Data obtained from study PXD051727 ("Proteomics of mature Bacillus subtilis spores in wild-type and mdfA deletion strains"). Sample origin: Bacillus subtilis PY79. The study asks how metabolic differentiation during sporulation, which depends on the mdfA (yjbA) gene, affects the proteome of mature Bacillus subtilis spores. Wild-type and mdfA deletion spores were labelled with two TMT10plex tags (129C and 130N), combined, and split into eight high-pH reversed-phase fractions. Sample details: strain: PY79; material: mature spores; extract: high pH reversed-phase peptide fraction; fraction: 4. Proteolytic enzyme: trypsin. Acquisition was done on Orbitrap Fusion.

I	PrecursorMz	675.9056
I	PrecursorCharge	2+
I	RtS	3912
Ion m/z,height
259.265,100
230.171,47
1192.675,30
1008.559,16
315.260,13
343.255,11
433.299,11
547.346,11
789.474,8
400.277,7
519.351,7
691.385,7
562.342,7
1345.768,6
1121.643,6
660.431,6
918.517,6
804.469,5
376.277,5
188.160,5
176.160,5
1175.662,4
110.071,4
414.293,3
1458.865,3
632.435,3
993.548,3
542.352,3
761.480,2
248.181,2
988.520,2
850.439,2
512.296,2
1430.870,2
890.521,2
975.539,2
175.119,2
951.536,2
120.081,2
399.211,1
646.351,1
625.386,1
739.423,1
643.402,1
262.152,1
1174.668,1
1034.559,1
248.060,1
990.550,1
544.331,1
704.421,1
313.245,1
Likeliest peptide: [TMT6plex]-IGFLEEGK[TMT6plex] [0.99]
Elemental formula: C57[13C]8H105N11[15N]2O17
Mass error: +0.4 ppm
Share of listed intensity explained: 48%
Backbone bonds with an ion: 7 of 7
From protein: Putative ribosomal N-acetyltransferase YdaF (ydaF, P96579)
Residues: 148-155
Protein's organism: Bacillus subtilis
Neutral mass: 1349.797 Da
Order not fixed by the main ion series: none
Labelled peaks:
ion	m/z
imm. F	120.08
intact tag	230.17
a1	315.26
b1	343.26
y1	376.28
b2	400.28
y2	433.30
a3	519.35
y3-H2O	544.33
b3	547.35
y3	562.34
a4	632.44
b4	660.43
y4	691.39
a5	761.48
b5	789.47
y5	804.47
a6	890.52
b6	918.52
y6	951.54
b7	975.54
y7-H2O	990.55
y7	1008.56